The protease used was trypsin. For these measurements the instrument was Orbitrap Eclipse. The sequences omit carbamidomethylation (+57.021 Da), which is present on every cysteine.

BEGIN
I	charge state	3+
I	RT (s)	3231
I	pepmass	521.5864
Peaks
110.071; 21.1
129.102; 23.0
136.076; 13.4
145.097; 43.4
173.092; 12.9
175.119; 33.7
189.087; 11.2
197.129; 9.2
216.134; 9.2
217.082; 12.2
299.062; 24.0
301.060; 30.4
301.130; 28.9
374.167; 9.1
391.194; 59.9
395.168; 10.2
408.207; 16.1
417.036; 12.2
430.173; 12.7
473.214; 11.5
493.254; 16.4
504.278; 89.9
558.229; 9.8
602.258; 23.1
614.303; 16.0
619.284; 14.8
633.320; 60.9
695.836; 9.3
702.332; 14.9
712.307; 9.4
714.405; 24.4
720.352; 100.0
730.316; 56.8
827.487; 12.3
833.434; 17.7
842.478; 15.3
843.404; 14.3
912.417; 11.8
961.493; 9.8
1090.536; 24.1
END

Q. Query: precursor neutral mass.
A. 1561.737 Da [(m/z − 1.00728) × 3].

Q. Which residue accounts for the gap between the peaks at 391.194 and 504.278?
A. Gap: 113.084 | Match: leucine or isoleucine (L/I) | Residue mass: 113.084

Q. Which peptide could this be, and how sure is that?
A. TAYHEQLSELSER
Match confidence: 0.99

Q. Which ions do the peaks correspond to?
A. H immonium (110.071); Y immonium (136.076); a2 (145.097); b2 (173.092); y1 (175.119); int(SE-CO) (189.087); int(SE) (217.082); int(YH) (301.130); y3-NH3 (374.167); y3 (391.194); int(HEQ) (395.168); int(YHE) (430.173); b4 (473.214); y4 (504.278); int(YHEQ) (558.229); b5 (602.258); y10²⁺ (614.303); y5 (633.320); y11²⁺ (695.836); b6-H2O (712.307); y6 (720.352); b6 (730.316); y7 (833.434); b7 (843.404); b8-H2O (912.417); y8 (961.493); y9 (1090.536)

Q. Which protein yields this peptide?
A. Phosphate-specific transport system accessory protein PhoU homolog 2 (phoU2, P9WI95), residues 3 to 15.

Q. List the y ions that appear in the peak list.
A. y1, y3, y4, y5, y6, y7, y8, y9, y10 and y11.

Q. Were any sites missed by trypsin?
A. The peptide contains none.